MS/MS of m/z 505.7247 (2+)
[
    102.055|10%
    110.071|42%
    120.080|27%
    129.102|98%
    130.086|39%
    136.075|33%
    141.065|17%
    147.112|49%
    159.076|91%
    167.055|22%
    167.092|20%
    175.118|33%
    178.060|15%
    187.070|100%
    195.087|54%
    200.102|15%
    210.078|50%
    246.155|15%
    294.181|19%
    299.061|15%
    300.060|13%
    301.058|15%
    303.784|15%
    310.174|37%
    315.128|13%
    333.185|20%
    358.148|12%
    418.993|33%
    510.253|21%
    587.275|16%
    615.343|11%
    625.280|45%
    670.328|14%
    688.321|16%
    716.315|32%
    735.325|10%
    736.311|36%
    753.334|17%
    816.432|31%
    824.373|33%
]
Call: DAAQDAEYK, 99%
Modified residues: none
Calculated monoisotopic mass: 1009.4353 Da
Matched intensity: 54%
Cleavages seen: 6 of 8
Neutral mass: 1009.435 Da
Stretches of unproven order: D1-A2, A6-E7
Assignments:
mz,ion
187.070,b2
129.102,y1-H2O
159.076,a2
147.112,y1
625.280,y5
130.086,y1-NH3
310.174,y2
736.311,y6-NH3
136.075,Y immonium
824.373,y7
510.253,y4
753.334,y6
200.102,internal AQ
315.128,internal AQD
102.055,E immonium
735.325,y6-H2O

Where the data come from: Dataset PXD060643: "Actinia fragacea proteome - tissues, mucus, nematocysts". Organism: Actinia fragacea. Experimental condition: extract: SDT buffer protein extract, trypsin digest. The peptides come from proteins digested with trypsin. Instrument used: Q Exactive HF. Fragmentation used: HCD.